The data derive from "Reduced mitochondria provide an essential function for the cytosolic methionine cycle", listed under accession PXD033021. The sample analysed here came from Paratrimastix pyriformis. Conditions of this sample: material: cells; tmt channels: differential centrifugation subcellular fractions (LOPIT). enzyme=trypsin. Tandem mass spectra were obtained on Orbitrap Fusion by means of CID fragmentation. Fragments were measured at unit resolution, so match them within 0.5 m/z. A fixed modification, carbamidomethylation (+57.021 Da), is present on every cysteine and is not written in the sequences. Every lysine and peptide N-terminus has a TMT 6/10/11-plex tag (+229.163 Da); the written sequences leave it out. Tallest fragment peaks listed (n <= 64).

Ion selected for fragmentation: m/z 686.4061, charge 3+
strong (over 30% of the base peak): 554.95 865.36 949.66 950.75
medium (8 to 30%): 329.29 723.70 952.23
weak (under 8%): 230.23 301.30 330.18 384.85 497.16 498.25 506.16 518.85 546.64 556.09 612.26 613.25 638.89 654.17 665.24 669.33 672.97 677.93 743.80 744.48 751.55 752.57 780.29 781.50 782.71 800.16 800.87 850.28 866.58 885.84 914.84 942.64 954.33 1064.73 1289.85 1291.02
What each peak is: 554.95 [b8^2], 865.36 [b6 or y16^2], 949.66 [y9], 329.29 [b1], 723.70 [y13^2], 885.84 [b15^2], 612.26 [b4], 800.87 [b13^2], 850.28 [b14^2], 301.30 [a1], 384.85 [b5^2], 638.89 [b10^2], 613.25 [b4 M+1]
Interpretation: VPADRPQDPAPLLVALR
Confidence: 99%
Formula: C90[13C]4H158N25[15N]O25
Monoisotopic mass: 2056.1996 Da
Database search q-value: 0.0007
From protein: F-box domain-containing protein (PAPYR_3496, A0ABQ8UMQ5)
Location: 438-454
Precursor neutral mass: 2056.196 Da